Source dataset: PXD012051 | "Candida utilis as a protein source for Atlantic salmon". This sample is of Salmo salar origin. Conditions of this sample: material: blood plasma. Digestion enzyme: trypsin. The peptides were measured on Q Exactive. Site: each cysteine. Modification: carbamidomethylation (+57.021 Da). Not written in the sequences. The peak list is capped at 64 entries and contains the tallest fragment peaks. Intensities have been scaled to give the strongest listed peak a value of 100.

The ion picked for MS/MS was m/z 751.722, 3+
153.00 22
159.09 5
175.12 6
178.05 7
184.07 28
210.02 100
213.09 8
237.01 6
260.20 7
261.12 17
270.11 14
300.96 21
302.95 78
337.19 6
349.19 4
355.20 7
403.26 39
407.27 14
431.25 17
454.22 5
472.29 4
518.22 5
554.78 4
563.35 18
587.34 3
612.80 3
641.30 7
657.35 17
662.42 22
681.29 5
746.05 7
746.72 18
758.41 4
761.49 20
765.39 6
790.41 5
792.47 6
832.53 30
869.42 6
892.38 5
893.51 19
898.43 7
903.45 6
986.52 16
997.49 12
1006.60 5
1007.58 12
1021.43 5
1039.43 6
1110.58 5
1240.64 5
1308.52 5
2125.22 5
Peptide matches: {"YPSFGEAASEPDGLAVVGVFLK": 0.90}
Mods: none
Formula: C105H157N23O32
Theoretical neutral mass: 2252.1365 Da
Explained intensity: 24%
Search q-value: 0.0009
Taxon: Salmo salar
Order not fixed by the main ion series: Y1-P2, S3-E6, A7-E10, P11-G13, G18-V19, L21-K22
Identified fragments: 260.20 -> y2 | 261.12 -> b2 | 270.11 -> int(PDG) | 407.27 -> y3 | 518.22 -> int(PSFGE) | 563.35 -> y5 | 662.42 -> y6 | 681.29 -> b6 | 761.49 -> y7 | 832.53 -> y8 | 892.38 -> b9-18 | 1021.43 -> b10-18 | 1039.43 -> b10 | 1308.52 -> b13